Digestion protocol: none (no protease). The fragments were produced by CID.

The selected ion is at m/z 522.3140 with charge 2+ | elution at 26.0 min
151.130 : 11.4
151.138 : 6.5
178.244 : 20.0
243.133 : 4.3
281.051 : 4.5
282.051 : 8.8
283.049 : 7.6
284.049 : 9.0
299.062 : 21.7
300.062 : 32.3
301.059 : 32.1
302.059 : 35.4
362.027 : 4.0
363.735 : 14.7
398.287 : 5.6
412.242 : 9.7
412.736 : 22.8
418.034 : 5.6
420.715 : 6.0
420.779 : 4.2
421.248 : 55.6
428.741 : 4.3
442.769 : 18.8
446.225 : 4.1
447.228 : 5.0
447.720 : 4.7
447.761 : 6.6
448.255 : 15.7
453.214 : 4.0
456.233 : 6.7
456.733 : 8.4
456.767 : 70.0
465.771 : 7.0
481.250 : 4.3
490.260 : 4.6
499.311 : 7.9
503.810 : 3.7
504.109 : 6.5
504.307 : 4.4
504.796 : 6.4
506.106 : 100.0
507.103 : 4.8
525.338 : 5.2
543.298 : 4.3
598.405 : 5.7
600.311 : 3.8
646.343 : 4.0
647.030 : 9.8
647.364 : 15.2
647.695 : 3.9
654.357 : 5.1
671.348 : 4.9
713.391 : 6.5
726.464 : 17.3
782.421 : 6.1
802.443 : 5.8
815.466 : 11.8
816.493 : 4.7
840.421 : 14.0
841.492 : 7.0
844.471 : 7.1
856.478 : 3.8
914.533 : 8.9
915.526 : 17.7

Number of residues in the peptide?
9 residues long.

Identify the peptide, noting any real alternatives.
KIRTVQDAL, 0.99

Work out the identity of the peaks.
363.735 -> b6++, 398.287 -> b3, 412.242 -> b7-H2O++, 412.736 -> b7-NH3++, 421.248 -> b7++, 446.225 -> y4, 447.761 -> b8-H2O++, 448.255 -> b8-NH3++, 456.767 -> b8++, 598.405 -> b5, 646.343 -> y6, 726.464 -> b6, 802.443 -> y7, 841.492 -> b7, 915.526 -> y8